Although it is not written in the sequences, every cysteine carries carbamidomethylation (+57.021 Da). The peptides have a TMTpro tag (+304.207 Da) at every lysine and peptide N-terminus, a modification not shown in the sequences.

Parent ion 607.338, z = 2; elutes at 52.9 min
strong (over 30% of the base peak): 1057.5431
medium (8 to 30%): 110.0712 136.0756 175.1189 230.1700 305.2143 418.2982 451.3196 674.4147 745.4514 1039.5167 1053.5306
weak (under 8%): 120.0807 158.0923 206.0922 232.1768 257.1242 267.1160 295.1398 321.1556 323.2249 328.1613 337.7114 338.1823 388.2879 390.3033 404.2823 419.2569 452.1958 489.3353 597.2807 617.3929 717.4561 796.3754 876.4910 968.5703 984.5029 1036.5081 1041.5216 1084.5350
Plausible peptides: {"IAQGAMYR": 0.99}
Modifications: only the fixed ones | Theoretical neutral mass: 1212.6610 Da | Bond coverage: 7 of 7 | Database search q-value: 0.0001 | Residues the ladder does not order: none
Assignments: imm. Y = 136.08, y1-NH3+ = 158.09, y1+ = 175.12, int. AQG = 257.12, whole tag = 305.21, y2-NH3+ = 321.16, int. AQGA = 328.16, y2+ = 338.18, a1+ = 390.30, b1+ = 418.30, y3-NH3+ = 452.20, b2+ = 489.34, y5+ = 597.28, b3+ = 617.39, b4+ = 674.41, a5+ = 717.46, b5+ = 745.45, y7+ = 796.38, b6+ = 876.49

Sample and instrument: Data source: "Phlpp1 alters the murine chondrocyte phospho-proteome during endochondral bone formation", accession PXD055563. Species of origin: Mus musculus. Sample conditions: material: chondrocytes; extract: total protein (unenriched); fraction: 07. Proteins were proteolysed with trypsin. Instrument | Orbitrap Fusion Lumos.